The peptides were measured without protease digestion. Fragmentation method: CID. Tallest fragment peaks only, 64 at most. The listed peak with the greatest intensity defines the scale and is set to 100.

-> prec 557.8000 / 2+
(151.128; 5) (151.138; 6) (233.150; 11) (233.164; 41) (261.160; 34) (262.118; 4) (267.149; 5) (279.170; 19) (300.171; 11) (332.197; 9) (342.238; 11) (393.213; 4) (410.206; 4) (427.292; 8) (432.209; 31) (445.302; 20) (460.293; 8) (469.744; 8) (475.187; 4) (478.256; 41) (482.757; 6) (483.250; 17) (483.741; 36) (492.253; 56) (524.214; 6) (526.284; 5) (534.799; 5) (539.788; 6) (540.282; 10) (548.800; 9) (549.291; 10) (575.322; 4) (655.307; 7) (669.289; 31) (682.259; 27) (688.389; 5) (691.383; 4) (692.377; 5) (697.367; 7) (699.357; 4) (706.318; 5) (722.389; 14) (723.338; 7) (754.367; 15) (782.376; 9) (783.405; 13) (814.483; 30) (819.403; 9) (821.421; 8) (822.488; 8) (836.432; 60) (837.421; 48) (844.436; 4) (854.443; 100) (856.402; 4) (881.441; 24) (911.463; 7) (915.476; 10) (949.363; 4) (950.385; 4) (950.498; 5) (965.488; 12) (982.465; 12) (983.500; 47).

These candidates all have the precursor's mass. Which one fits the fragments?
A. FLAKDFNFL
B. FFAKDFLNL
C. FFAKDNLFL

(A)
The b and y ions that match come to 14 for A, 2 for B and 5 for C.

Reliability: 0.99
Identified fragments: 854.443 y7, 836.432 b7, 492.253 b8 2+, 837.421 y7-NH3, 983.500 b8, 233.164 a2, 483.741 b8-NH3 2+, 261.160 b2, 279.170 y2, 483.250 b8-H2O 2+, 722.389 b6, 783.405 y6, 965.488 b8-H2O, 540.282 y4, 549.291 parent-NH3 2+, 548.800 parent-H2O 2+, 332.197 b3, 819.403 b7-NH3, 460.293 b4, 655.307 y5, 524.214 internal-DFNF, 950.498 y8-NH3, 393.213 y3, 410.206 b7-NH3 2+, 575.322 b5, 262.118 internal-FN
Looks chimeric with: AEAFLEHLW, charge 2, m/z 558.28; its peaks: 697.367 y5, 844.436 y6, 911.463 b8, 915.476 y7